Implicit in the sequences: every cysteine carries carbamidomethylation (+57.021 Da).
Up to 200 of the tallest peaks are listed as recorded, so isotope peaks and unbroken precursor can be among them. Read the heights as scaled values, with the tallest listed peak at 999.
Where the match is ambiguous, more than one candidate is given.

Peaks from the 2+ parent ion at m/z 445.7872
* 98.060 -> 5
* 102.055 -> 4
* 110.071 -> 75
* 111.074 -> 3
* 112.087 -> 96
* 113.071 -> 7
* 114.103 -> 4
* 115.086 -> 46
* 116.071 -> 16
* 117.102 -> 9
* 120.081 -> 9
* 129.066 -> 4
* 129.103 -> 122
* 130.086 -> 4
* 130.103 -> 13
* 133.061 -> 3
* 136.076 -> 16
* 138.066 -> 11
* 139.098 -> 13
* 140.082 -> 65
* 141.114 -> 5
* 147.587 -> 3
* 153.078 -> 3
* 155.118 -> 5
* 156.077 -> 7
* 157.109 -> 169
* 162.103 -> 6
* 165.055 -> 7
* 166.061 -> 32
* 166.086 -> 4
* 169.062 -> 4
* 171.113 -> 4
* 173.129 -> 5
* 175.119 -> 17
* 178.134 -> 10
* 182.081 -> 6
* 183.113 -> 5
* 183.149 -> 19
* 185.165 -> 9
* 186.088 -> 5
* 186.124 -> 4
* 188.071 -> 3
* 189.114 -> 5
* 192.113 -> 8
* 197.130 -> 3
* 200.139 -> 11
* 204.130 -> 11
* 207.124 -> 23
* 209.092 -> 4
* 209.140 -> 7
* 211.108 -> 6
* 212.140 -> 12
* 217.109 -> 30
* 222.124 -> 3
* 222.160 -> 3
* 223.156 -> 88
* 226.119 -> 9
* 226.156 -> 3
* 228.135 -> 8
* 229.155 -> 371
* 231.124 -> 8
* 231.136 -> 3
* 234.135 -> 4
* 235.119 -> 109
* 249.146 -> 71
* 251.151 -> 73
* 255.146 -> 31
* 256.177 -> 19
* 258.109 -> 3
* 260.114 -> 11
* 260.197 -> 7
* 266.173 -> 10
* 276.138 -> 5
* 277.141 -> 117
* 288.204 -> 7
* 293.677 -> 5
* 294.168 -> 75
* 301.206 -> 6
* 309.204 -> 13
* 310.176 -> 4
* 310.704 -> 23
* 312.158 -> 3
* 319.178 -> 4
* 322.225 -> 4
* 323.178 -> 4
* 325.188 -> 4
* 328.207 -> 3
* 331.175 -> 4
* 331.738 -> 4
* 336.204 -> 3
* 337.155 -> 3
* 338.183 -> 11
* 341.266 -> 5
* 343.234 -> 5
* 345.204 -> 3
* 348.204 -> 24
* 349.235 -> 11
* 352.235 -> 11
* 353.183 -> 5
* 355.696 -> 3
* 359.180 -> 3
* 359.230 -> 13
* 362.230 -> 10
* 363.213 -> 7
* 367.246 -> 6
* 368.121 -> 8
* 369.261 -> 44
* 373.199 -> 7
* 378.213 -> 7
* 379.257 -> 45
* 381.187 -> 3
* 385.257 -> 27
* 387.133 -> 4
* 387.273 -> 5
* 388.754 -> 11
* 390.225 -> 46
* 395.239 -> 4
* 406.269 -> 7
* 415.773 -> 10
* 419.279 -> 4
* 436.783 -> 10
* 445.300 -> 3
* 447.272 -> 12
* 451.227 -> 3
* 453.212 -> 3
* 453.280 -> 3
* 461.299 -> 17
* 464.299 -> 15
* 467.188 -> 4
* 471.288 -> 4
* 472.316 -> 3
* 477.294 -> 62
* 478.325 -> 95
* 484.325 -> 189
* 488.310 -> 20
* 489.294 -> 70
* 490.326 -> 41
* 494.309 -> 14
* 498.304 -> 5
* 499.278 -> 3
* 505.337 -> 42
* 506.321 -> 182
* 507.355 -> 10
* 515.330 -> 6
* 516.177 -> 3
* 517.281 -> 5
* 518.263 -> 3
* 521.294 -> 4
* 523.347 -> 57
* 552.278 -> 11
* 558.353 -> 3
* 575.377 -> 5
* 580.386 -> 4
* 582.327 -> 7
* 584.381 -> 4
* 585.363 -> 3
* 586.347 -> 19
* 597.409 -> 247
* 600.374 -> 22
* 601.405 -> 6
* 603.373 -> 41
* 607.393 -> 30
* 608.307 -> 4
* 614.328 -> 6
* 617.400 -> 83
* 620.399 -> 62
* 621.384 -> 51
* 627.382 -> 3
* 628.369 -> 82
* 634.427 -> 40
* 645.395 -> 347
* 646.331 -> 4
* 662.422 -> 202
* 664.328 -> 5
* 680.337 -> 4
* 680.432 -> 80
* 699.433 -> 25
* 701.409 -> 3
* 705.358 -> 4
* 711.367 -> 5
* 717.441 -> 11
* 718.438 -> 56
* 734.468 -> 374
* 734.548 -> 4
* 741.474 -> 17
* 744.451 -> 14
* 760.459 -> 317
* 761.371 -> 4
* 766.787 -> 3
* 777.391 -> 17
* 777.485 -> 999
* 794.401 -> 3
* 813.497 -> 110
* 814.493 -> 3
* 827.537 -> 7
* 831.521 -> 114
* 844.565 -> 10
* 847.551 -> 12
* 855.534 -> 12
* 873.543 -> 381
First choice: RHIVRPL (confidence 0.99)
Mods: none
Chemical formula: C40H71N15O8
Monoisotopic mass: 889.5610 Da
Explained intensity: 38%
Bonds covered: 5 of 6
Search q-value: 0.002
Protein match: Putative H/ACA ribonucleoprotein complex subunit 4 (dkc-1, O17919)
Precursor neutral mass: 889.560 Da
Residues whose order the peaks leave open: P6-L7
Fragment ions: 229.155 y2, 385.257 y3, 484.325 y4, 597.409 y5, 734.468 y6, 294.168 b2, 506.321 b4, 662.422 b5, 367.246 y3-H2O, 580.386 y5-NH3, 717.441 y6-NH3, 277.141 b2-NH3, 390.225 b3-NH3, 488.310 b4-H2O, 489.294 b4-NH3, 645.395 b5-NH3, 266.173 a2, 379.257 a3, 478.325 a4, 634.427 a5, 436.783 precursor-H2O++, 369.261 int. IVR, 110.071 imm H, 112.087 imm R-NH3, 111.074 imm H isotope

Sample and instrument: Organism(s): Caenorhabditis elegans. The sample: strain: syp-4::ha(ie29); gfp::cosa-1(meIs8); genotype: HA-tagged SYP-4, GFP-tagged COSA-1; material: meiotic nuclei from germline; time: young adult (48 hours after L1); medium: peptone-enriched nematode growth medium with E. coli OP50; treatment: bait: anti-HA antibody (SYP-4::HA); extract: anti-HA immunoprecipitation, in-gel digestion. Digest: chymotrypsin.